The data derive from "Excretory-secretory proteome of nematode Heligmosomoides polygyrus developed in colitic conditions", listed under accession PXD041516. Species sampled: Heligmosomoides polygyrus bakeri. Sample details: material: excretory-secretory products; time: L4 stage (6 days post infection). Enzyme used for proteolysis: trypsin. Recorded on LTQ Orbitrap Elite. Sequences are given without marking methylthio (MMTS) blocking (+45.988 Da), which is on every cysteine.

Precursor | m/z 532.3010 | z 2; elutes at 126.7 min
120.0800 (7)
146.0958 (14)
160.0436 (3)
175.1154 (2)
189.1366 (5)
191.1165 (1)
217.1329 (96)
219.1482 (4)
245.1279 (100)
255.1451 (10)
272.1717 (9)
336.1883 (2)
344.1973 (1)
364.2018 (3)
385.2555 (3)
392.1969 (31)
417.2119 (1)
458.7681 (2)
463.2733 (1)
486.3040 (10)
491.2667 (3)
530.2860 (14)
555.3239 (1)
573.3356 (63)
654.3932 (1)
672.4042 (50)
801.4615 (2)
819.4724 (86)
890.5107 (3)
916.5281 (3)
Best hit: FPVFVIARD
Confidence: probable
Theoretical neutral mass: 1062.5862 Da | Precursor mass error: +1.2 ppm | Share of listed intensity explained: 69% | Backbone bonds with an ion: 4 of 8 | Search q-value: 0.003 | Termini: one end was not made by the enzyme | Order taken from the database: V5-D9
Peak annotations:
120.0800 (7) F immonium
146.0958 (14) unassigned
160.0436 (3) unassigned
175.1154 (2) unassigned
189.1366 (5) unassigned
191.1165 (1) unassigned
217.1329 (96) a2
219.1482 (4) unassigned
245.1279 (100) b2
255.1451 (10) unassigned
272.1717 (9) unassigned
336.1883 (2) unassigned
344.1973 (1) b3
364.2018 (3) unassigned
385.2555 (3) unassigned
392.1969 (31) unassigned
417.2119 (1) unassigned
458.7681 (2) y8 2+
463.2733 (1) a4
486.3040 (10) unassigned
491.2667 (3) b4
530.2860 (14) unassigned
555.3239 (1) y5-H2O
573.3356 (63) y5
654.3932 (1) unassigned
672.4042 (50) unassigned
801.4615 (2) y7-H2O
819.4724 (86) y7
890.5107 (3) unassigned
916.5281 (3) y8